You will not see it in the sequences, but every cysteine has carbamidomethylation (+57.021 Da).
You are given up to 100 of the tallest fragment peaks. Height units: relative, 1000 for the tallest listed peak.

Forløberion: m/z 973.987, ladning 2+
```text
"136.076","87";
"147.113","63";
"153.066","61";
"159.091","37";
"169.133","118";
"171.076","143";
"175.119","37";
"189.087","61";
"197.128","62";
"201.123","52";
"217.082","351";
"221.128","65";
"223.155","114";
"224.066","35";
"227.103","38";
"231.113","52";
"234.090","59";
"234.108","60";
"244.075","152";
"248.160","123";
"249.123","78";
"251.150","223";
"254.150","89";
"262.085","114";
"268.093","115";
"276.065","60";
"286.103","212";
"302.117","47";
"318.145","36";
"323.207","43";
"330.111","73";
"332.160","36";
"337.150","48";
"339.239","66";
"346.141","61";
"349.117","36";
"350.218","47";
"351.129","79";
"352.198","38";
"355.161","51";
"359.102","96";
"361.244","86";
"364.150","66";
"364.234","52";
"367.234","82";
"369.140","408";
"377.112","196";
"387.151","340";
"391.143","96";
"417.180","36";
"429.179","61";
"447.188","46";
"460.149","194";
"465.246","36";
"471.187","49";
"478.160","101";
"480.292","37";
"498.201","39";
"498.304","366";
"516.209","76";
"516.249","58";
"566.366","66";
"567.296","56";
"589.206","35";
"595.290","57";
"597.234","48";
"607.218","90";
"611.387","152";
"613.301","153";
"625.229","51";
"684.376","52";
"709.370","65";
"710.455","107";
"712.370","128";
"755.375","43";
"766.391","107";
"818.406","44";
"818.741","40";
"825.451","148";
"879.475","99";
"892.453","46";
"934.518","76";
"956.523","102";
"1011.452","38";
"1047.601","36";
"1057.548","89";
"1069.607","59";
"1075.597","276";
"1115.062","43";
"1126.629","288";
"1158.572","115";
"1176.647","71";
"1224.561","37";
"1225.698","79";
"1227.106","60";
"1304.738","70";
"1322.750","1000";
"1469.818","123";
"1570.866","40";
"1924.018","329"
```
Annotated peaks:
* 147.113 = y1
* 248.160 = y2
* 361.244 = y3
* 498.304 = y4
* 611.387 = y5
* 710.455 = y6
* 956.523 = y8
* 1069.607 = y9
* 1126.629 = y10
* 1225.698 = y11
* 1322.750 = y12
* 1469.818 = y13
* 1570.866 = y14
* 217.082 = b2
* 377.112 = b3
* 478.160 = b4
* 625.229 = b5
* 480.292 = y4-H2O
* 1304.738 = y12-H2O
* 359.102 = b3-H2O
* 460.149 = b4-H2O
* 607.218 = b5-H2O
* 189.087 = a2
* 349.117 = a3
* 597.234 = a5
* 254.150 = internal PVG
* 346.141 = internal MDV
* 350.218 = internal VIH
* 352.198 = internal HIT
* 364.234 = internal IHI
* 367.234 = internal PVGL
* 417.180 = internal GLMD
* 465.246 = internal DVIH
* 613.301 = internal PVGLMD
Peptide: TDCTFPVGLMDVIHITK, probability 99%
PTMs: only the fixed ones | Elemental formula: C86H139N21O26S2 | Theoretical neutral mass: 1945.9642 Da | Intensity explained: 44% | Bonds covered: 14 of 16 | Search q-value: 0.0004 | Protein: 40S ribosomal protein S4 (PF3D7_1105400, Q8IIU8) | Location: 78-94 | Taxon: Plasmodium falciparum

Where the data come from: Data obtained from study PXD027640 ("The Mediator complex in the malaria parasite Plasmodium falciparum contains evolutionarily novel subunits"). This sample is of Plasmodium falciparum 3D7 origin. Recorded for this sample: strain: 3D7; genotype: PfMed31 HA-tagged; treatment: bait: PfMed31-HA. Protein cleavage by trypsin. MS used: Q Exactive.